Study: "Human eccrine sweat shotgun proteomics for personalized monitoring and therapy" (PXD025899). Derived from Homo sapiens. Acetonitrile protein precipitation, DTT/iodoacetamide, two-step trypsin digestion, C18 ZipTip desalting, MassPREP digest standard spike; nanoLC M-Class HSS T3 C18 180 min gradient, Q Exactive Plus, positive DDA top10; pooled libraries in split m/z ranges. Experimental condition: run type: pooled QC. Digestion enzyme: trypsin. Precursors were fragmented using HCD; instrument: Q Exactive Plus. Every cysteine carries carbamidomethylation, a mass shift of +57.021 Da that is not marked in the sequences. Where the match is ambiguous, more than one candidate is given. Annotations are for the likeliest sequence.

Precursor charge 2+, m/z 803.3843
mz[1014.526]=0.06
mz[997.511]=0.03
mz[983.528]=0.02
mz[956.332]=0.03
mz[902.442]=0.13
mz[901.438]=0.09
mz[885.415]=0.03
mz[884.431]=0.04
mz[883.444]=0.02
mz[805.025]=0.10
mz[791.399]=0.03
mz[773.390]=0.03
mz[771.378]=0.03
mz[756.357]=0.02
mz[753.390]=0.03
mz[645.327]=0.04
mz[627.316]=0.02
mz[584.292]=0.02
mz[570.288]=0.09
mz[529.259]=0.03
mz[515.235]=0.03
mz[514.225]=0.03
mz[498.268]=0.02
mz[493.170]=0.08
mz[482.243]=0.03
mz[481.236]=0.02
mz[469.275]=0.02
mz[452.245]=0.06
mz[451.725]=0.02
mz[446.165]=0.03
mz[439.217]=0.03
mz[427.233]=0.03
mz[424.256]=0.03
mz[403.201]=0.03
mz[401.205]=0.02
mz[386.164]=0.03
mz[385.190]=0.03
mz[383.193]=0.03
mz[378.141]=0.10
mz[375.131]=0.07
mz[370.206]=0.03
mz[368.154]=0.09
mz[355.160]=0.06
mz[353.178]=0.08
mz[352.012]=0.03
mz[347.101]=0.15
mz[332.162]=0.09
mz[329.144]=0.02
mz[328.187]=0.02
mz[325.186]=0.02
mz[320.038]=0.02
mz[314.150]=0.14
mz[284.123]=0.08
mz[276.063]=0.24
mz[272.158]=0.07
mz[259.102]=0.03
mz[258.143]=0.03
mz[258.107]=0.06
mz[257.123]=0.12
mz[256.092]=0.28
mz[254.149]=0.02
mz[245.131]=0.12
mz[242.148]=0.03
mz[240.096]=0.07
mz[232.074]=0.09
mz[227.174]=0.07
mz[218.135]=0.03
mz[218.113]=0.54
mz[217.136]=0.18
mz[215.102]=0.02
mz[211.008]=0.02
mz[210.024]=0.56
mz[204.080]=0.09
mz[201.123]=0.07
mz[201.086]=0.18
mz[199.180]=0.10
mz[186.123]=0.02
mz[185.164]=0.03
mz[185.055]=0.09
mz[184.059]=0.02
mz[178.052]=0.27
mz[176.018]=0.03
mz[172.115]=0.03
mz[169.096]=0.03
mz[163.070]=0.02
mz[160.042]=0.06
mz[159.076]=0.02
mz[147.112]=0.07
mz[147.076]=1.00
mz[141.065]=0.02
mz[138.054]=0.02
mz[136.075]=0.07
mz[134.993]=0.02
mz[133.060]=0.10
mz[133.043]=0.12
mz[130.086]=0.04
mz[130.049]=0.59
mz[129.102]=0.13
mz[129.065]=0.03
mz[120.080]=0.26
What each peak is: 147.076: y1, 218.113: y2, 378.141: y3, 493.170: y4, 245.131: b2, 332.162: b3, 645.327: b6, 773.390: b7, 901.438: b8, 1014.526: b9, 129.065: y1-H2O, 130.049: y1-NH3, 201.086: y2-NH3, 314.150: b3-H2O, 427.233: b4-H2O, 498.268: b5-H2O, 627.316: b6-H2O, 756.357: b7-NH3, 997.511: b9-NH3, 217.136: a2, 201.123: LS internal, 204.080: CA-CO internal, 215.102: VD internal, 232.074: CA internal, 240.096: EQ-H2O internal, 242.148: QL internal, 254.149: SLA-H2O internal, 257.123: QQ internal, 258.107: EQ internal, 272.158: SLA internal, 276.063: DC internal, 328.187: LVD internal, 329.144: AEQ internal, 347.101: DCA internal, 368.154: EQQ-H2O internal, 370.206: QQL internal, 375.131: VDC internal, 386.164: EQQ internal, 446.165: VDCA internal, 469.275: QQLV internal, 133.043: Imm-C(cam)
ID: MLSLAEQQLVDCAQ
Match confidence: 99%
Formula: C66H112N18O24S2 | Theoretical neutral mass: 1604.7538 Da | Error: +0.1 ppm | Share of listed intensity explained: 57% | Backbone bonds with an ion: 10 of 13 | Protein's organism: Homo sapiens | Observed mass: 1604.754 Da | Residues whose order the peaks leave open: M1-L2, L4-E6